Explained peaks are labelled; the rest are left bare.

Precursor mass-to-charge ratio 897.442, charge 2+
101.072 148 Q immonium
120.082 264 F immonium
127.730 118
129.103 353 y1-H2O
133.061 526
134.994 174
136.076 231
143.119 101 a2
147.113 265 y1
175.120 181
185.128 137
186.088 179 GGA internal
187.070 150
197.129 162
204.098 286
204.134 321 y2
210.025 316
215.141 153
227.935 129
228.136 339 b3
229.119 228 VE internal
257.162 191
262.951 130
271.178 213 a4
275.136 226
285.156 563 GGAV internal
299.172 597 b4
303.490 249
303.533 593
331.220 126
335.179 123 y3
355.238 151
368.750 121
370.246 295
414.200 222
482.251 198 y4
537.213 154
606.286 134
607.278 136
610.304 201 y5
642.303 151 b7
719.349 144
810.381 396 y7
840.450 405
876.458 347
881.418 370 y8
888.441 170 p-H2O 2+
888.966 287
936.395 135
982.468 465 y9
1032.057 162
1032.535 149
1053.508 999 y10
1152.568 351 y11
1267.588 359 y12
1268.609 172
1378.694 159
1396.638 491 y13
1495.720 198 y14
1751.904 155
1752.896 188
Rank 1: IGGAVEDVATAAEQFMGK (99%)
Elemental formula: C77H124N20O27S
Theoretical neutral mass: 1792.8665 Da
Share of listed intensity explained: 51%
Bonds covered: 14 of 17
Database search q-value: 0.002
From protein: Flotillin family protein (KB449_15910, A0ABT6TI35)
Location: 111-128
Precursor neutral mass: 1792.869 Da
Stretches of unproven order: I1-G3, A12-E13

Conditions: Sampled organism(s): Cohnella sp. Digestion: trypsin. Acquired on Q Exactive HF with HCD.